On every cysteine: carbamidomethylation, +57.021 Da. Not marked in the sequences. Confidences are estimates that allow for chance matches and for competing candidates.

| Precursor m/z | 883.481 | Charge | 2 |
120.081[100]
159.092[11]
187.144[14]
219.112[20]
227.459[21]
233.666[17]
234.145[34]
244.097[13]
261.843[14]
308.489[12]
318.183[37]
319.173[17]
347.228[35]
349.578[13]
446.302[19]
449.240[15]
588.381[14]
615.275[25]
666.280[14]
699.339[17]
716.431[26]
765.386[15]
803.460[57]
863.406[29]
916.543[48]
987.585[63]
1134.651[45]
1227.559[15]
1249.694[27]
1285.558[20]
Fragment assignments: y2 234.145, y3 347.228, y4 446.302, y6 588.381, y8 716.431, y9 803.460, y10 916.543, y11 987.585, y12 1134.651, b3 318.183, b6-NH3 615.275, internal-FA 219.112, Imm-F 120.081
Sequence: LGFAENFALSGAAAVISK (0.99)
Elemental formula: C81H128N20O24
Calculated monoisotopic mass: 1764.9410 Da
Bonds covered: 10 of 17
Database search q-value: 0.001
Observed mass: 1764.947 Da
Stretches of unproven order: L1-F3, A4-N6, G11-A12, S17-K18

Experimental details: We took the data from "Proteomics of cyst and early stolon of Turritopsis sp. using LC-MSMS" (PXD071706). Experimental condition: organism: Turritopsis sp; material: cyst; treatment: mechanical injury. The proteins were cleaved with trypsin. Peptides were fragmented with HCD and the spectra were recorded on LTQ Orbitrap.